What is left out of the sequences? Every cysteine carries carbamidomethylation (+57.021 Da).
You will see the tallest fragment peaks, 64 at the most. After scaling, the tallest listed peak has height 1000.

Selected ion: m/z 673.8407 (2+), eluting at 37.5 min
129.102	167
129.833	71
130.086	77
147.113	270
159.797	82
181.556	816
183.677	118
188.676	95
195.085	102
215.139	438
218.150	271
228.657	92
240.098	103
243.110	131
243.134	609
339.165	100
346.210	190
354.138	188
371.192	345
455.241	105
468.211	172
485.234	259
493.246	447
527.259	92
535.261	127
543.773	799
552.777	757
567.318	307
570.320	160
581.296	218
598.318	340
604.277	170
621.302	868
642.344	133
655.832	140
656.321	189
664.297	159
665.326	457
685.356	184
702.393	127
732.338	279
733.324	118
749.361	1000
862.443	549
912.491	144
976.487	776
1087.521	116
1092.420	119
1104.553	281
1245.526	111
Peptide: LEQNLQQM[Oxidation]QAK (secure)
Modified residues: oxidation on M8; Chemical formula: C55H95N17O20S; Calculated mass: 1345.6660 Da; Share of listed intensity explained: 68%; Bond coverage: 9 of 10; Protein: Nucleoprotein TPR (Tpr, F6ZDS4); Position in protein: 1360-1370; Order taken from the database: L1-E2
Interpreted peaks:
- 129.10: y1-H2O
- 130.09: y1-NH3
- 147.11: y1
- 215.14: a2
- 218.15: y2
- 243.11: QN internal
- 243.13: b2
- 346.21: y3
- 371.19: b3
- 468.21: b4-NH3
- 485.23: b4
- 493.25: y4
- 552.78: y9^2
- 570.32: a5
- 581.30: b5-NH3
- 598.32: b5
- 604.28: y5-NH3
- 621.30: y5
- 665.33: prec-NH3^2
- 732.34: y6-NH3
- 749.36: y6
- 862.44: y7
- 912.49: y8-CH4SO
- 976.49: y8
- 1087.52: y9-NH3
- 1104.55: y9

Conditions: Biological source: Mus musculus. Enzyme: trypsin. Instrument: LTQ Orbitrap Elite; fragmentation: HCD.